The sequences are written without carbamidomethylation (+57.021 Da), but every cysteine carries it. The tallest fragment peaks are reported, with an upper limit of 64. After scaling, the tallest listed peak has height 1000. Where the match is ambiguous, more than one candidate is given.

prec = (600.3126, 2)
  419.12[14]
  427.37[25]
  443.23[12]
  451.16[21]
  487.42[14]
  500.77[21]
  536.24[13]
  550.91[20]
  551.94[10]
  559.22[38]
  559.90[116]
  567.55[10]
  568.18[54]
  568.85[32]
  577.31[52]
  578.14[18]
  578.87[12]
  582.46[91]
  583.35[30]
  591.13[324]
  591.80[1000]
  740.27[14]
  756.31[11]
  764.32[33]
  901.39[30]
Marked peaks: 764.32 -> y6+, 901.39 -> y7+ +H, 451.16 -> y7++, 500.77 -> y8++ +V, 591.80 -> precursor-H2O++
Top hit: QAVHSEM[+15.9949]LLR - fairly confident
Mods: oxidation on M7; Chemical formula: C50H86N16O16S; Mass error: -1.8 ppm; Bonds covered: 3 of 9; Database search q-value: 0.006; Residues whose order the peaks leave open: Q1-A2, S5-R10

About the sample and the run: Sample details: run type: standard; material: synthetic tryptic peptide pool. The instrument in this experiment was Orbitrap Fusion ETD; ions were fragmented by CID. Fragments were measured at unit resolution, so match them within 0.5 m/z. These are synthetic peptides, not a digest.